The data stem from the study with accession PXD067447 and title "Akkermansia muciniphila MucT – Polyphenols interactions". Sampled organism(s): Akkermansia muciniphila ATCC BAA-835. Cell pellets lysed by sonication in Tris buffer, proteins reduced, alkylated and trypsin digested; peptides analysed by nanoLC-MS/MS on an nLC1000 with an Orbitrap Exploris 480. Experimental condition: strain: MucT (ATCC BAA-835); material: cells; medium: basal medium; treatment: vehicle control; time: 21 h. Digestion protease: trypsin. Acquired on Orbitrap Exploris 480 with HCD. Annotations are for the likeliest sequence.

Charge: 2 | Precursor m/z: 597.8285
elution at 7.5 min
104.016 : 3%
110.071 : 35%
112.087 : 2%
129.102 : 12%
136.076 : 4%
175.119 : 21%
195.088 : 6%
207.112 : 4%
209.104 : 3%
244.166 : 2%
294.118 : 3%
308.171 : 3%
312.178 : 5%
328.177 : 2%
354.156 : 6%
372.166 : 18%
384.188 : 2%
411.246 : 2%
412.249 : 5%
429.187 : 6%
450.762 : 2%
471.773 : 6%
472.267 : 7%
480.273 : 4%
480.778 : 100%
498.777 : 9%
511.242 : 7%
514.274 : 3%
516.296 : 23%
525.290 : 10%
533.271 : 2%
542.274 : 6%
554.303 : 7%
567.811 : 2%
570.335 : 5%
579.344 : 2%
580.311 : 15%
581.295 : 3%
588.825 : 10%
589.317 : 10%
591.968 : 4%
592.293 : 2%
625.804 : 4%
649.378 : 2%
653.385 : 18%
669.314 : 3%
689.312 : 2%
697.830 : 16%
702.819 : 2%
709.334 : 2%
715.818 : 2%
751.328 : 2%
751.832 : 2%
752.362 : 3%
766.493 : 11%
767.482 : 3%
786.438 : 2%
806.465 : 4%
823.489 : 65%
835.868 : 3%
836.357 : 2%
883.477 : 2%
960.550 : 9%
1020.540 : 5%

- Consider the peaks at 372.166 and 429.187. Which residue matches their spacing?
  The match is glycine (G): gap 57.021, residue mass 57.021.

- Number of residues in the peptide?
  10 residues.

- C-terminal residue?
  Arginine, R.

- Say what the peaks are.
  {"110.071": "H immonium", "112.087": "R-NH3 immonium", "136.076": "Y immonium", "175.119": "y1", "195.088": "int. HG", "207.112": "a2", "209.104": "int. AH", "308.171": "int. HGL", "312.178": "y2", "354.156": "b3-H2O", "372.166": "b3", "411.246": "y3", "412.249": "y7^2", "429.187": "b4", "472.267": "y8-NH3^2", "480.778": "y8^2", "514.274": "a5", "516.296": "y9^2", "525.290": "y4", "542.274": "b5", "588.825": "precursor-H2O^2", "589.317": "precursor-NH3^2", "653.385": "y5", "806.465": "y7-NH3", "823.489": "y7", "883.477": "b8", "960.550": "y8", "1020.540": "b9"}

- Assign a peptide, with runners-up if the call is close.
  * YAHGLKNVHR - confident

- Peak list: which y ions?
  y1, y2, y3, y4, y5, y7, y8 and y9.

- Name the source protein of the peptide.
  N-acetylglucosamine-6-phosphate deacetylase (Amuc_0948, B2UQP5), residues 314 to 323.